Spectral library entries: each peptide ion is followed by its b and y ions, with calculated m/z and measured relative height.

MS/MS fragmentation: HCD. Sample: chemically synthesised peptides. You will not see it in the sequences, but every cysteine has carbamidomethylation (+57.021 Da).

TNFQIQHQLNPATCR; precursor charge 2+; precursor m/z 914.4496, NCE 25
1224.5902 | 100 "y10"; 1224.6119 | 100 "b10"; 604.2872 | 66 "y5"; 1096.5316 | 51 "y9"; 959.4727 | 40 "y8"; 806.9043 | 34 "y13 2+"
869.4265 | 32 "b7"; 718.3301 | 28 "y6"; 831.4141 | 25 "y7"; 1337.6743 | 23 "y11"; 1110.5691 | 22 "b9"; 491.2249 | 21 "b4"
997.4850 | 9 "b8"; 216.0979 | 7 "b2"; 669.3408 | 7 "y11 2+"; 436.1973 | 4 "y3"

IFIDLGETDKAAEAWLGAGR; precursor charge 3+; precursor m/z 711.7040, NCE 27
936.9761 | 100 "y18 2+"; 880.4341 | 58 "y17 2+"; 261.1598 | 46 "b2"; 766.3786 | 45 "y15 2+"; 360.1990 | 40 "y4"; 1010.5104 | 27 "y19 2+"
822.9207 | 27 "y16 2+"; 473.2831 | 22 "y5"; 659.3624 | 21 "y6"; 659.3763 | 21 "b6"; 730.3995 | 15 "y7"; 489.2708 | 14 "b4"
737.8679 | 10 "y14 2+"; 737.8748 | 10 "b14 2+"; 859.4421 | 10 "y8"; 930.4792 | 9 "y9"; 1001.5163 | 8 "y10"; 673.3466 | 6 "y13 2+"
1474.7285 | 6 "y14"; 1474.7424 | 6 "b14"; 374.2438 | 4 "b3"; 602.3548 | 4 "b5"; 702.3563 | 4 "b13 2+"; 303.1775 | 3 "y3"
232.1404 | 3 "y2"; 830.9145 | 3 "b15 2+"; 1403.7053 | 2 "b13"; 1274.6627 | 2 "b12"; 1203.6256 | 2 "b11"; 565.3093 | 2 "y11 2+"
330.1848 | 2 "y6 2+"; 788.4189 | 2 "b7"; 637.8350 | 2 "b12 2+"; 887.4565 | 2 "b16 2+"; 622.8228 | 2 "y12 2+"; 1129.6113 | 2 "y11"
175.1190 | 1 "y1"; 1345.6859 | 1 "y13"; 1244.6382 | 1 "y12"; 889.4666 | 1 "b8"; 237.1452 | 1 "y5 2+"; 1004.4935 | 1 "b9"
1660.8217 | 1 "b15"; 365.7034 | 1 "y7 2+"

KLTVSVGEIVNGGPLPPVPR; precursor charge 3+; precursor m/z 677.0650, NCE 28
565.3456 | 100 "y5"; 283.1765 | 56 "y5 2+"; 814.4669 | 42 "b8"; 775.4825 | 34 "y7"; 927.5510 | 32 "b9"; 889.5254 | 18 "y9"
1003.5684 | 17 "y10"; 1026.6194 | 14 "b10"; 272.1717 | 12 "y2"; 832.5040 | 10 "y8"; 468.2929 | 10 "y4"; 1254.7052 | 8 "b13"
388.2449 | 7 "y7 2+"; 599.3455 | 7 "b12 2+"; 628.4028 | 5 "b6"; 678.4297 | 5 "y6"; 407.7371 | 5 "b8 2+"; 513.8134 | 4 "b10 2+"
1102.6367 | 4 "y11"; 1464.8420 | 2 "b15"; 416.7556 | 2 "y8 2+"; 894.5043 | 2 "y18 2+"; 175.1190 | 1 "y1"; 442.3024 | 1 "b4"

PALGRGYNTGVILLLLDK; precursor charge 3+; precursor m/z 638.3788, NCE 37
262.1397 | 100 "y2"; 375.2238 | 78 "y3"; 488.3079 | 65 "y4"; 169.0972 | 63 "b2"; 987.5007 | 59 "b10"; 714.4760 | 58 "y6"
543.7881 | 57 "b11 2+"; 601.3920 | 52 "y5"; 147.1128 | 52 "y1"; 494.2540 | 51 "b10 2+"; 1086.5691 | 45 "b11"; 827.5601 | 42 "y7"
600.3302 | 39 "b12 2+"; 829.4315 | 30 "b8"; 908.5382 | 27 "y17 2+"; 415.2194 | 27 "b8 2+"; 873.0197 | 20 "y16 2+"; 1199.6531 | 13 "b12"
465.7432 | 12 "b9 2+"; 983.6500 | 11 "y9"; 282.1812 | 9 "b3"; 816.4776 | 9 "y15 2+"; 926.6285 | 7 "y8"; 656.8723 | 6 "b13 2+"
1312.7372 | 6 "b13"; 930.4792 | 5 "b9"; 358.1979 | 4 "b7 2+"

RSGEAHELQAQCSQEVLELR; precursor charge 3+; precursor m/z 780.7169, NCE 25
504.7465 | 100 "b9 2+"; 540.2651 | 71 "b10 2+"; 604.2944 | 66 "b11 2+"; 384.1752 | 48 "b7 2+"; 440.7172 | 47 "b8 2+"; 1133.5619 | 44 "y9"
684.3097 | 32 "b12 2+"; 973.5313 | 32 "y8"; 1332.6576 | 32 "y11"; 856.3763 | 27 "b15 2+"; 1261.6205 | 26 "y10"; 905.9105 | 24 "b16 2+"
1026.9738 | 24 "b18 2+"; 530.3297 | 23 "y4"; 288.2030 | 22 "y2"; 417.2456 | 19 "y3"; 758.4407 | 19 "y6"; 791.8550 | 19 "b14 2+"
629.3981 | 18 "y5"; 880.4272 | 17 "b8"; 767.3431 | 17 "b7"; 886.4993 | 17 "y7"; 962.4525 | 16 "b17 2+"; 638.3005 | 13 "b6"
1008.4857 | 13 "b9"; 631.3139 | 12 "y10 2+"; 1460.7162 | 11 "y12"; 1079.5228 | 9 "b10"; 319.6539 | 9 "b6 2+"; 666.8325 | 9 "y11 2+"
727.8257 | 9 "b13 2+"; 175.1190 | 9 "y1"; 920.4545 | 9 "y15 2+"; 315.2027 | 8 "y5 2+"; 787.4037 | 7 "y13 2+"; 567.2846 | 7 "y9 2+"
1207.5814 | 7 "b11"; 501.2416 | 6 "b5"; 730.8618 | 6 "y12 2+"; 1573.8003 | 5 "y13"; 1083.5159 | 5 "b19 2+"

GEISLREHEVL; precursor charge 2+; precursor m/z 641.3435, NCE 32
526.2620 | 100 "b9 2+"; 575.7962 | 31 "b10 2+"; 461.7407 | 30 "b8 2+"; 982.5316 | 19 "y8"; 922.4741 | 17 "b8"; 1051.5167 | 13 "b9"
187.0713 | 9 "b2"; 785.4152 | 7 "b7"; 1095.6157 | 6 "y9"; 548.3115 | 6 "y9 2+"; 231.1703 | 6 "y2"; 895.4996 | 5 "y7"
782.4155 | 5 "y6"; 656.3726 | 4 "b6"; 300.1554 | 4 "b3"; 132.1019 | 3 "y1"; 491.7694 | 3 "y8 2+"; 387.1874 | 2 "b4"
497.2718 | 2 "y4"; 612.8328 | 1 "y10 2+"; 1150.5851 | 1 "b10"; 360.2129 | 1 "y3"

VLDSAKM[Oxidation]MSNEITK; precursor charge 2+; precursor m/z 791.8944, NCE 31
248.1605 | 100 "y2"; 685.8182 | 80 "y12 2+"; 147.1128 | 52 "y1"; 742.3602 | 50 "y13 2+"; 969.4380 | 48 "y8"; 628.3047 | 41 "y11 2+"
213.1598 | 40 "b2"; 361.2445 | 24 "y3"; 1097.5330 | 21 "y9"; 611.7758 | 19 "b11 2+"; 1370.6290 | 17 "y12"

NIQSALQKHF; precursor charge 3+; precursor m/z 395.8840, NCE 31
303.1452 | 100 "y2"; 166.0863 | 40 "y1"; 415.7296 | 26 "y7 2+"; 431.2401 | 25 "y3"; 559.2987 | 24 "y4"; 672.3828 | 22 "y5"
372.2136 | 17 "y6 2+"; 336.6950 | 13 "y5 2+"; 830.4519 | 13 "y7"; 743.4199 | 12 "y6"; 228.1343 | 9 "b2"; 479.7589 | 6 "y8 2+"
356.1928 | 3 "b3"

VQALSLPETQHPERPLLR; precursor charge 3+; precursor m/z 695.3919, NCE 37
736.9020 | 100 "y12 2+"; 228.1343 | 76 "b2"; 929.0207 | 60 "y16 2+"; 836.9601 | 59 "y14 2+"; 299.1714 | 44 "b3"; 175.1190 | 35 "y1"
893.5021 | 28 "y15 2+"; 623.8544 | 27 "y10 2+"; 498.3398 | 22 "y4"; 793.4441 | 20 "y13 2+"; 880.5363 | 11 "y7"; 654.4410 | 9 "y5"
509.3012 | 7 "y8 2+"; 688.3757 | 6 "y11 2+"; 1472.7969 | 5 "y12"; 573.3306 | 4 "y9 2+"; 440.7718 | 4 "y7 2+"; 288.2030 | 3 "y2"
1017.5952 | 3 "y8"; 842.4443 | 2 "b15 2+"

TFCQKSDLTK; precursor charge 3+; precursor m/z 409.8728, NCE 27
490.2475 | 100 "y8 2+"; 563.7817 | 78 "y9 2+"; 563.3035 | 16 "y5"; 147.1128 | 14 "y1"; 691.3985 | 12 "y6"; 361.2445 | 11 "y3"
248.1605 | 11 "y2"; 249.1234 | 8 "b2"; 819.4570 | 7 "y7"; 476.2715 | 4 "y4"; 980.4506 | 3 "b8"; 346.2029 | 2 "y6 2+"
867.3665 | 2 "b7"; 979.4877 | 1 "y8"; 409.1540 | 1 "b3"; 434.1869 | 1 "b7 2+"; 541.2527 | 1 "b9 2+"; 282.1554 | 1 "y5 2+"